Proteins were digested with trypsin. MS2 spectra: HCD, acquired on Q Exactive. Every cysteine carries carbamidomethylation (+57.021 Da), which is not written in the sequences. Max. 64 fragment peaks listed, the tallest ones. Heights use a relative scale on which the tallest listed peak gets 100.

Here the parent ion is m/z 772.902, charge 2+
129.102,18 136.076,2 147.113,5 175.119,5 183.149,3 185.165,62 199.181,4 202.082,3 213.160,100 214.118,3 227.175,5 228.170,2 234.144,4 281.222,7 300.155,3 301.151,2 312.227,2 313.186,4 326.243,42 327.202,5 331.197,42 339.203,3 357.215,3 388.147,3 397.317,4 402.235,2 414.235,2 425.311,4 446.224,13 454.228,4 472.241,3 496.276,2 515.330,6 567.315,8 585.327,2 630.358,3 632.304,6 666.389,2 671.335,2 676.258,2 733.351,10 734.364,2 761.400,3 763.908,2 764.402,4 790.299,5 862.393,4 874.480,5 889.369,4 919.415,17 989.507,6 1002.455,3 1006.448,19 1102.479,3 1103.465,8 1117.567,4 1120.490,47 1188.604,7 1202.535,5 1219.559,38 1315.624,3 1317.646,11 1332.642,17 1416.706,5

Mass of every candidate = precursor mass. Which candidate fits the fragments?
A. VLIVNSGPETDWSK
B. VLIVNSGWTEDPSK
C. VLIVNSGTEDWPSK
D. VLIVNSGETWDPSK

Answer: D
Counting the matched b and y ions gives 11 for A, 13 for B, 13 for C and 15 for D.

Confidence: secure, 99%
Annotation: 213.160 -> b2, 185.165 -> a2, 1120.490 -> y10, 331.197 -> y3, 326.243 -> b3, 1219.559 -> y11, 1006.448 -> y9, 129.102 -> y1-H2O, 1332.642 -> y12, 919.415 -> y8, 446.224 -> y4, 733.351 -> y6, 1103.465 -> y10-NH3, 632.304 -> y5, 1202.535 -> y11-NH3, 227.175 -> int LI, 327.202 -> int IVN, 147.113 -> y1, 313.186 -> y3-H2O, 234.144 -> y2, 199.181 -> int LI-CO, 425.311 -> b4, 397.317 -> a4, 862.393 -> y7, 214.118 -> int VN, 1315.624 -> y12-NH3, 1102.479 -> y10-H2O, 202.082 -> int NS, 388.147 -> int NSGE, 301.151 -> int VNS, 414.235 -> int IVNS